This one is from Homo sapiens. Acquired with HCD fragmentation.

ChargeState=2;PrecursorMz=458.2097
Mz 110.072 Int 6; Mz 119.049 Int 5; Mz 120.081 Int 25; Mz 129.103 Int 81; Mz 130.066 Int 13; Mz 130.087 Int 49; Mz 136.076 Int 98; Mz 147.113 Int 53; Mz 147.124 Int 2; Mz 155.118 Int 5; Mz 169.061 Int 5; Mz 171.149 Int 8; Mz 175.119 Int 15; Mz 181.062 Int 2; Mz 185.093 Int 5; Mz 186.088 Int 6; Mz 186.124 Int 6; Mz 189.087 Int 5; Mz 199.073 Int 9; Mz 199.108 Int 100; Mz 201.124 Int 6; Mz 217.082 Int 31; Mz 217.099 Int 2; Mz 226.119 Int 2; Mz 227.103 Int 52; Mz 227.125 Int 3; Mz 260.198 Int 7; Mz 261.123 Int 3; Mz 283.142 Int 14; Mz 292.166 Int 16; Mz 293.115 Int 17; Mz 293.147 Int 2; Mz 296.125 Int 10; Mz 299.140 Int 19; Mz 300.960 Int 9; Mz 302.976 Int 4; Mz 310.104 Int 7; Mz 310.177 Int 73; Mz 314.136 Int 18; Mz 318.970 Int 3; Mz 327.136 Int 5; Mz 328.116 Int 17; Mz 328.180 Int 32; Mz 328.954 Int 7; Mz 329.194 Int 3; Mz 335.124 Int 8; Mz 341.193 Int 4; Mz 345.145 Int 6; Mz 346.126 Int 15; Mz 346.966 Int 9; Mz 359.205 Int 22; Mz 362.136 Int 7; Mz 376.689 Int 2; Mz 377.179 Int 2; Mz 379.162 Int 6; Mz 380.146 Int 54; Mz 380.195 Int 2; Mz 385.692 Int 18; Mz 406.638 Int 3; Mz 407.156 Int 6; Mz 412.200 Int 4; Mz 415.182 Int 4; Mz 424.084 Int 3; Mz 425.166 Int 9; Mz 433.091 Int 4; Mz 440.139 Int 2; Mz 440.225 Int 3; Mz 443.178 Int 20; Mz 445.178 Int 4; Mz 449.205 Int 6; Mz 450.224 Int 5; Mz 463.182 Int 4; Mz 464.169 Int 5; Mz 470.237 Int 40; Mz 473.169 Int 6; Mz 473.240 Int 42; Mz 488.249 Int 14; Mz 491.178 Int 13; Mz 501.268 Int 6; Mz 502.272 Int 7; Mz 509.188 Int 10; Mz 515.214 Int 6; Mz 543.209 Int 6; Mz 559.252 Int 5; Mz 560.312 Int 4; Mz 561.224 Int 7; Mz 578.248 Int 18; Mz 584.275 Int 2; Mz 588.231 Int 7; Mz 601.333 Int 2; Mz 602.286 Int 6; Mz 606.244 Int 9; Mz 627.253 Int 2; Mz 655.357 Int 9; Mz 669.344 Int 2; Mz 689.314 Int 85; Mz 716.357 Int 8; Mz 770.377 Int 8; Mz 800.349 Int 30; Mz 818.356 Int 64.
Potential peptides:
1. PESEYYK	0.99
Modified residues: none
Chemical formula: C42H58N8O15
Mass error: +2.9 ppm
Cleavages seen: 6 of 6
Neutral mass: 914.405 Da
Peaks accounted for: 129.103 is y1-H2O+, 130.087 is y1-NH3+, 136.076 is imm Y, 147.113 is y1+, 189.087 is int. ES-CO, 199.073 is int. ES-H2O, 199.108 is a2+, 217.082 is int. ES, 227.103 is b2+, 292.166 is y2-H2O+, 293.115 is int. EY, 293.147 is y2-NH3+, 296.125 is b3-H2O+, 299.140 is int. YY-CO, 310.177 is y2+, 314.136 is b3+, 327.136 is int. YY, 328.116 is int. ESE-H2O, 346.126 is int. ESE, 362.136 is int. SEY-H2O, 380.146 is int. SEY, 415.182 is a4+, 425.166 is b4-H2O+, 443.178 is b4+, 449.205 is p-H2O++, 473.240 is y3+, 509.188 is int. ESEY, 543.209 is int. SEYY, 578.248 is a5+, 584.275 is y4-H2O+, 588.231 is b5-H2O+, 602.286 is y4+, 606.244 is b5+, 689.314 is y5+, 800.349 is y6-H2O+, 818.356 is y6+